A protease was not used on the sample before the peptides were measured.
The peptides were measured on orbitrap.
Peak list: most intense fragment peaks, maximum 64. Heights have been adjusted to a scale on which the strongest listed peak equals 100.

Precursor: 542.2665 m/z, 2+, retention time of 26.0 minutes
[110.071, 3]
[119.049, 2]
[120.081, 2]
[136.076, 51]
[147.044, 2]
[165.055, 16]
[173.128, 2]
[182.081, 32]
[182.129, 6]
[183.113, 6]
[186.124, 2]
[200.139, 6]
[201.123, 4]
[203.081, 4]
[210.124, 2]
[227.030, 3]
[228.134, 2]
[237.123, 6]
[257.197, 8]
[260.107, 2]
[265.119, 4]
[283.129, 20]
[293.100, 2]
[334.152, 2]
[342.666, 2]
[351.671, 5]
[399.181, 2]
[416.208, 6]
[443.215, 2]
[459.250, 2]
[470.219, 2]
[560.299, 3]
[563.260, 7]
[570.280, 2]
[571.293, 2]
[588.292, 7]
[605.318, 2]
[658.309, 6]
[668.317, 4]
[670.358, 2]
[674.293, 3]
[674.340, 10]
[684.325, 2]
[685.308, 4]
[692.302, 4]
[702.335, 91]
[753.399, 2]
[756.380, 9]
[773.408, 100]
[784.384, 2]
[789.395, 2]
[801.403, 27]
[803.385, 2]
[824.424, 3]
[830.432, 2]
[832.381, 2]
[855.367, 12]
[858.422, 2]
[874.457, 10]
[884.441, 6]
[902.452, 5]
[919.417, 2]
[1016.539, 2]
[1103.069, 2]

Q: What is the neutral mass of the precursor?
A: Neutral mass: 1082.518 Da; formula: (m/z − 1.00728) × 2.

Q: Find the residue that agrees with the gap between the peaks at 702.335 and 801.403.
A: The match is valine (V): gap 99.068, residue mass 99.068.

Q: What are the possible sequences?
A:
1) MQRATNVTY: almost certain

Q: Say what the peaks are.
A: 773.408: a7+, 702.335: b6+, 136.076: Imm-Y, 182.081: y1+, 801.403: b7+, 283.129: y2+, 874.457: a8+, 674.340: a6+, 588.292: b5+, 183.113: int VT-H2O, 884.441: b8-H2O+, 416.208: b3+, 351.671: b6++, 902.452: b8+, 201.123: int VT, 265.119: y2-H2O+, 685.308: b6-NH3+, 560.299: a5+, 824.424: y7+, 570.280: b5-H2O+, 260.107: b2+, 342.666: b6-H2O++, 443.215: b8-NH3++, 470.219: b4-NH3+, 684.325: b6-H2O+, 173.128: int VT-CO, 399.181: b3-NH3+, 784.384: b7-NH3+

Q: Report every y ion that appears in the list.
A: y1, y2 and y7.